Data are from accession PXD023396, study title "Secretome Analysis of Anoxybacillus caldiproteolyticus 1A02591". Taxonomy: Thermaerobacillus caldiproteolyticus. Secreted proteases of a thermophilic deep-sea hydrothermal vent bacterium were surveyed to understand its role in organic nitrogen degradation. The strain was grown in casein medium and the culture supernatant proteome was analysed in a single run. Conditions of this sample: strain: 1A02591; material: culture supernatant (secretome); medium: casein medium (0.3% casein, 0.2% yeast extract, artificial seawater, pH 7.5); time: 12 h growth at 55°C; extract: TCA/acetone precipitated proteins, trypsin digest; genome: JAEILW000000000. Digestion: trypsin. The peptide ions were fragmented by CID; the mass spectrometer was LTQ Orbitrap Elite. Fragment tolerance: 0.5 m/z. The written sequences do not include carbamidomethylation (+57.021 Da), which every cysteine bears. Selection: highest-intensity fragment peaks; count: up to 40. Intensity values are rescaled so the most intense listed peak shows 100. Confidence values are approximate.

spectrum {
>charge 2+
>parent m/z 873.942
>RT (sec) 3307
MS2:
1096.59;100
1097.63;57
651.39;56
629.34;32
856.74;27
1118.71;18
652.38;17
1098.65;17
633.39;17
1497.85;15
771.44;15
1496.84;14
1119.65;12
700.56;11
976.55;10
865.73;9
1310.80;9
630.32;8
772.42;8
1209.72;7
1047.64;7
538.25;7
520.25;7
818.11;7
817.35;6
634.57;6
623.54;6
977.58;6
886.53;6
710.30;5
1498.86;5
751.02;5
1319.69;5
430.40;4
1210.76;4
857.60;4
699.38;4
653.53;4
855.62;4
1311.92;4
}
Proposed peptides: {"IHGETIPLDAAPGGENR": "high"}
Modifications: none
Formula: C74H119N23O26
Matched intensity: 81%
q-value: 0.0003
Source protein: Acyl-CoA reductase-like NAD-dependent aldehyde dehydrogenase (HNR31_002933, A0A7V9Z8R0)
Position in protein: 136-152
Precursor neutral mass: 1745.869 Da
What each peak is: y11 1096.59; y11 isotope 1097.63; b6 651.39; y6 629.34; b11 1118.71; b6 isotope 652.38; b6-H2O 633.39; y15 isotope 1497.85; y8 771.44; y15 1496.84; b11 isotope 1119.65; y7 700.56; b9 976.55; y13 1310.80; y6 isotope 630.32; y8 isotope 772.42; y12 1209.72; b10 1047.64; b5 538.25; b5-H2O 520.25; b6-H2O isotope 634.57; a6 623.54; b9 isotope 977.58; y9 886.53; y12 isotope 1210.76; y13 isotope 1311.92